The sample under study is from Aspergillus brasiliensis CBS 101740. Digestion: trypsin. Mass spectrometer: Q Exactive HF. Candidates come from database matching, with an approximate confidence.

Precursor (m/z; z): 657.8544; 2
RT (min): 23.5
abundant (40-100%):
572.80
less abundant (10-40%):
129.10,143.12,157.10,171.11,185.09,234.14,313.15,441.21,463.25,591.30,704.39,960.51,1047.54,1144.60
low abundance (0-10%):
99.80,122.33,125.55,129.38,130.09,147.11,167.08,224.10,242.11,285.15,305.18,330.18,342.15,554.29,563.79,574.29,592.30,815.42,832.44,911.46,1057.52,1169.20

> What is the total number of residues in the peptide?
The peptide is 14 residues long.

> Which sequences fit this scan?
AVPSGAQLQSAASK 0.99

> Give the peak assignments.
147.11: y1; 234.14: y2; 305.18: y3; 463.25: y5; 591.30: y6; 704.39: y7; 832.44: y8; 960.51: y10; 1047.54: y11; 1144.60: y12; 572.80: y12^2; 171.11: b2; 129.10: y1-H2O; 130.09: y1-NH3; 574.29: y6-NH3; 815.42: y8-NH3; 563.79: y12-H2O^2; 143.12: a2; 157.10: internal PS-CO; 167.08: internal PS-H2O; 185.09: internal PS; 224.10: internal PSG-H2O; 242.11: internal PSG; 313.15: internal PSGA; 441.21: internal PSGAQ; 554.29: internal PSGAQL

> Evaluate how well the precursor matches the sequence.
Calculated m/z: 657.8542; error: +0.2 ppm.